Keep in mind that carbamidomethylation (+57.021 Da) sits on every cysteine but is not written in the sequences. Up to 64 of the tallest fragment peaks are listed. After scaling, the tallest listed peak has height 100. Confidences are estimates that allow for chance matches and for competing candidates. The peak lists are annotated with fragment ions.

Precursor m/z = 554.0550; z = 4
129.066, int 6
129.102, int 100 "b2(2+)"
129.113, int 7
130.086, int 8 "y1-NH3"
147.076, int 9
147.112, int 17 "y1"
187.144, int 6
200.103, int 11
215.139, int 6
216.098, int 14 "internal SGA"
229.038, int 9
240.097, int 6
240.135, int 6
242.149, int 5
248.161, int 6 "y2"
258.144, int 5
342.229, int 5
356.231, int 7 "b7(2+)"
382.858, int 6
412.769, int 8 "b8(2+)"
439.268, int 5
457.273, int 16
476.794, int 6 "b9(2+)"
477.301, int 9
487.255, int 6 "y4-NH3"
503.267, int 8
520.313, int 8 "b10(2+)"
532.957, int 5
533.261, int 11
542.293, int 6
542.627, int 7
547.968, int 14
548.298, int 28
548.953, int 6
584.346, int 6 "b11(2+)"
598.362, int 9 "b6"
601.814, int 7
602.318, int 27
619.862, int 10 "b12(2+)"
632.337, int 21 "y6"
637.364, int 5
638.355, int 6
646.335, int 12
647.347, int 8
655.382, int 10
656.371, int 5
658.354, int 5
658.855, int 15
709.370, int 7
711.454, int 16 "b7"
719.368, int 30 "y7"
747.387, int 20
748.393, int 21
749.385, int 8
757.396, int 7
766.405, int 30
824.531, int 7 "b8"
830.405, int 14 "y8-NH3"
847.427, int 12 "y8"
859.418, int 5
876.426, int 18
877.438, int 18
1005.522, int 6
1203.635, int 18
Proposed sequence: KKAAAQLLQSQAQQSGAQQTK (99%)
Mods: none | Monoisotopic mass: 2212.1924 Da | Matched intensity: 40% | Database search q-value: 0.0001 | Organism: Homo sapiens | Precursor neutral mass: 2212.191 Da

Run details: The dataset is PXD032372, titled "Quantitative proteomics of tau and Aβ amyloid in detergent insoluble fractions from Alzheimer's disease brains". The biological source of the sample is Homo sapiens. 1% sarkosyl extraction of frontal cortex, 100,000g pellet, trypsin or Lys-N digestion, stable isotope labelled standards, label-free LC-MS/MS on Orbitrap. Sample conditions: material: frontal cortex; clinical group: Alzheimer's disease. Cleaved with Lys-N. Measured on Orbitrap Eclipse (HCD).